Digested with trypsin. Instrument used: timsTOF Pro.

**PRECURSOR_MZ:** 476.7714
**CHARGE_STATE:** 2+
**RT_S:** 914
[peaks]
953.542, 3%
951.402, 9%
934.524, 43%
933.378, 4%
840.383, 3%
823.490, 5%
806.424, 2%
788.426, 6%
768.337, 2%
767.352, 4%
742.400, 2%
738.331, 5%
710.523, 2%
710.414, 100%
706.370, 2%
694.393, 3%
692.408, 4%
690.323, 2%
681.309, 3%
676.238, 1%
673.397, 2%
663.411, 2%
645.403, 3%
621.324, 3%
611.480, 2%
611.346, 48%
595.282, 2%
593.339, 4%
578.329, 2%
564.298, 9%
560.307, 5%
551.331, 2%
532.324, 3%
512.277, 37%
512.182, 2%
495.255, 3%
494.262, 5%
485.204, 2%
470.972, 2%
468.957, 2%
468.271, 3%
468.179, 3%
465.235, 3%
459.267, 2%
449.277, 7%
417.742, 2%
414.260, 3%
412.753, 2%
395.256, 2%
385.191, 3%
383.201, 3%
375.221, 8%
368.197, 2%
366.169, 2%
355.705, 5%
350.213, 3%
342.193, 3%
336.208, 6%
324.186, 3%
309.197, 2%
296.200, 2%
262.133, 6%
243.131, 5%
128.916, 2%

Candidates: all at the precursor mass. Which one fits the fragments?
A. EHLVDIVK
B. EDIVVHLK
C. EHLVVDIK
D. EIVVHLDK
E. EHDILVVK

The answer is D, EIVVHLDK.

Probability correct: 0.99
Assignments: [(710.41, "y6"), (611.35, "y5"), (512.28, "y4"), (375.22, "y3"), (788.43, "b7-18"), (262.13, "y2"), (560.31, "b5-18"), (355.71, "y6(2+)"), (823.49, "y7"), (494.26, "y4-18"), (243.13, "b2"), (593.34, "y5-18"), (692.41, "y6-18"), (324.19, "b3-18"), (342.19, "b3"), (350.21, "int(VHL)"), (495.26, "y4-17"), (673.40, "b6-18"), (578.33, "b5"), (806.42, "b7")]